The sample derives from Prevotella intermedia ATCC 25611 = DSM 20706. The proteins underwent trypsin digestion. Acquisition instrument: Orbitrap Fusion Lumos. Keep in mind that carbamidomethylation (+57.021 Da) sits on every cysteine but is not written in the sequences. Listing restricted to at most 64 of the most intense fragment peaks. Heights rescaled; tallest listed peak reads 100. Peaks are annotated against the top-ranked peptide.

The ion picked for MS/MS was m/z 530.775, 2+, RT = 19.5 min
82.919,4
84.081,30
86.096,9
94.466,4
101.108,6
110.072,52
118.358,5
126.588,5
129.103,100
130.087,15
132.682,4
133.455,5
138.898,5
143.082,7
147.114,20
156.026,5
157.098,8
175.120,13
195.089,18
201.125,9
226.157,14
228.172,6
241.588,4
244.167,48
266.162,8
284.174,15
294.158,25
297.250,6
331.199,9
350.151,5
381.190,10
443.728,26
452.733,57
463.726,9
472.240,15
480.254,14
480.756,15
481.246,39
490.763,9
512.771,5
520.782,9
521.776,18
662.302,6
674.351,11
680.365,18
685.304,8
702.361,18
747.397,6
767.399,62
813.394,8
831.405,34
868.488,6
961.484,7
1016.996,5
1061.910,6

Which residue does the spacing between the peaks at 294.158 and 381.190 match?
The difference is 87.032, which corresponds to serine (S), residue mass 87.032.

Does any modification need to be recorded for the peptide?
No.

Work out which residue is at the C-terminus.
K (lysine).

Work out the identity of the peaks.
147.114 is y1 +K; 244.167 is y2 +P; 331.199 is y3 +S; 680.365 is y6 +FTT; 767.399 is y7 +S; 452.733 is y8²⁺ +H; 961.484 is y9 +G; 481.246 is y9²⁺; 157.098 is b2 +VG; 294.158 is b3 +H; 381.190 is b4 +S; 130.087 is y1-NH3; 226.157 is y2-H2O; 443.728 is y8-H2O²⁺; 472.240 is y9-H2O²⁺; 129.103 is a2; 266.162 is a3; 521.776 is precursor-H2O²⁺; 195.089 is int(GH); 84.081 is imm K-NH3; 101.108 is imm K; 110.072 is imm H

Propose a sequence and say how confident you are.
VGHSFTTSPK, confident, 99%